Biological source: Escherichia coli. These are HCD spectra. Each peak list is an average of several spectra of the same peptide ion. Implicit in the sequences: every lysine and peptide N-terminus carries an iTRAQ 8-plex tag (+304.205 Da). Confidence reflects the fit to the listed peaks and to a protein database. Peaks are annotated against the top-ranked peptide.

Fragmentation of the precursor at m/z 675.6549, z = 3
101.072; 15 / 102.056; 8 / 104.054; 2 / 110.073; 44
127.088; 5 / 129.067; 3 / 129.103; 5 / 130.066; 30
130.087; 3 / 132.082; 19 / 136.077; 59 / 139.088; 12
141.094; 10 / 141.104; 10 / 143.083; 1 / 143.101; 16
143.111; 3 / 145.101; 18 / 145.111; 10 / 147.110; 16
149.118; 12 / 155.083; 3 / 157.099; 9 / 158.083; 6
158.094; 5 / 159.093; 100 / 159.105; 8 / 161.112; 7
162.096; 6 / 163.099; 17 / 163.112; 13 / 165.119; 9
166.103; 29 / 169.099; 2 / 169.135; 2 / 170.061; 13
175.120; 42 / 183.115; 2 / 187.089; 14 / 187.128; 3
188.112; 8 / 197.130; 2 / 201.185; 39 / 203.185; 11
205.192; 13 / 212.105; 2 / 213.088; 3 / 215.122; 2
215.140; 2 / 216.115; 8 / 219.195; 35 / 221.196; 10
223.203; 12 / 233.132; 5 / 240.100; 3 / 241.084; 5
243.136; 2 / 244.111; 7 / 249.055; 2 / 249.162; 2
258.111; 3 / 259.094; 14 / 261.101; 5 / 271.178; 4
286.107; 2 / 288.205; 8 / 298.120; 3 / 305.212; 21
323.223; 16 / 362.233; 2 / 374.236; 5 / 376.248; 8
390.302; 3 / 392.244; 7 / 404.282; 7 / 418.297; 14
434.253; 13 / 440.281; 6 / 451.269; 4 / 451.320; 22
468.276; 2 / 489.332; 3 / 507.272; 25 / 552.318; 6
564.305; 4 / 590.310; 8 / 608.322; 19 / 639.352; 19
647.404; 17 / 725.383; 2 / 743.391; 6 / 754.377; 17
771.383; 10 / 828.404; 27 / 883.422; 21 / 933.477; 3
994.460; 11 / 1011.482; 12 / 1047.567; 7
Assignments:
175.120,y1+ +R
288.205,y2+ +I
451.269,y3+ +Y
552.318,y4+ +T
639.352,y5+ +S
754.377,y6+ +D
883.422,y7+ +E
1011.482,y8+ +Q
392.244,b1+ +S
507.272,b2+ +D
608.322,b3+ +T
771.383,b4+ +Y
828.404,b5+ +G
158.094,y1-NH3+
271.178,y2-NH3+
994.460,y8-NH3+
590.310,b3-H2O+
743.391,a4+
101.072,imm. Q
102.056,imm. E
136.077,imm. Y
159.093,imm. W
305.212,intact tag
Peptide matches:
1. SDTYGWQEDSTYIR (99%)
Modifications: only the fixed ones; Elemental formula: C82[13C]7H129N22[15N]O31; Intensity explained: 39%; Protein match: Aconitate hydratase A (acnA, P25516); Position in protein: 628-641; Species: Escherichia coli